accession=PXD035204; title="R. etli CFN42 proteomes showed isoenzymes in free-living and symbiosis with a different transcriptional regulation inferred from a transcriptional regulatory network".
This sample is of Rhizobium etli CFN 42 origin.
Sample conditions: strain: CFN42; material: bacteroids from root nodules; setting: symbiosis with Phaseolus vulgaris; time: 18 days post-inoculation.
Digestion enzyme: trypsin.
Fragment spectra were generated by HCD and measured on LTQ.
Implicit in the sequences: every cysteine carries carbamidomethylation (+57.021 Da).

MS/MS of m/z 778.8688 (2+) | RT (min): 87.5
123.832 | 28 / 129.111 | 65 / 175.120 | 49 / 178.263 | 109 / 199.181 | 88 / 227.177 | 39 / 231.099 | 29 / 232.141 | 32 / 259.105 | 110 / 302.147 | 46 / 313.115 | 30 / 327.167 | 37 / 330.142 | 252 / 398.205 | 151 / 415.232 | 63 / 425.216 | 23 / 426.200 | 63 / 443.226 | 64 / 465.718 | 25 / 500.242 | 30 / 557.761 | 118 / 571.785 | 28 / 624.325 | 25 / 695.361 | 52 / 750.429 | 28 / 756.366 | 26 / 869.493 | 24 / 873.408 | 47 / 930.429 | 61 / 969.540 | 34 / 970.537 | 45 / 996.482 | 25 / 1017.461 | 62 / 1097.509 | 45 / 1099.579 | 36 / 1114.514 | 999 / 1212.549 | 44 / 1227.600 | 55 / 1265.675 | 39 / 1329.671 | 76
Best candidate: SGNALPSGPFEMGHR
How sure: secure, 99%
Modified residues: none | Calculated mass: 1555.7202 Da | Precursor mass error: +1.9 ppm | Intensity explained: 65% | Bonds covered: 8 of 14 | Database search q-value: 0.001 | Precursor neutral mass: 1555.723 Da
Ions assigned: y1 (175.120), b3 (259.105), a4 (302.147), b4-NH3 (313.115), b4 (330.142), a5 (415.232), b5-H2O (425.216), b5-NH3 (426.200), b5 (443.226), y8^2 (465.718), y4 (500.242), y10^2 (557.761), y7 (873.408), y8 (930.429), y9 (1017.461), y10 (1114.514), y11 (1227.600)